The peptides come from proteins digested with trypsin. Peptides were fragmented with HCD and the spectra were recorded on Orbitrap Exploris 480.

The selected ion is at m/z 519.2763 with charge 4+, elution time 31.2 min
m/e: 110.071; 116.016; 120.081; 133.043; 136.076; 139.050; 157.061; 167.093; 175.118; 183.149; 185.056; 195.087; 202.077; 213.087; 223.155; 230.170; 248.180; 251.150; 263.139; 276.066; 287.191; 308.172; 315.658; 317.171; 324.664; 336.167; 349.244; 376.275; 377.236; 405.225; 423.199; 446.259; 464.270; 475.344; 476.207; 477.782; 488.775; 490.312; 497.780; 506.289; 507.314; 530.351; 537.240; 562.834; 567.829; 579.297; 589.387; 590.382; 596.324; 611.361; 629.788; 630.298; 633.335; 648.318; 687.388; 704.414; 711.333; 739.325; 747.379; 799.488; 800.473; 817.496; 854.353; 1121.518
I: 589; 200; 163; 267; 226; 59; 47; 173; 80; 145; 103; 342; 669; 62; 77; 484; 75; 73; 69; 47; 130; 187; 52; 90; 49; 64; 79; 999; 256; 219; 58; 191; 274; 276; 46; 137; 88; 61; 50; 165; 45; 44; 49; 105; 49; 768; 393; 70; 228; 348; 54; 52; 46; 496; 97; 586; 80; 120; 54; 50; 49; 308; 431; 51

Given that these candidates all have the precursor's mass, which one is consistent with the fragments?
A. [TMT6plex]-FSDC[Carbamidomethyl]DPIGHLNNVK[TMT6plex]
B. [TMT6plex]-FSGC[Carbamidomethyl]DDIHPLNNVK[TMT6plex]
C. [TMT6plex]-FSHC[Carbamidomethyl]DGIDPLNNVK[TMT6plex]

Candidate A. Matched b and y ions by option: 10 for A, 6 for B and 6 for C.

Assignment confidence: 99%
Fragment matches:
110.071  H immonium
120.081  F immonium
133.043  C(cam) immonium
230.170  cleaved tag
308.172  internal IGH
349.244  a1
376.275  y1
377.236  b1
405.225  internal PIGH
446.259  b2-H2O
464.270  b2
475.344  y2
579.297  b3
589.387  y3
629.788  b9++
711.333  a4
739.325  b4
799.488  y5-NH3
854.353  b5
1121.518  b8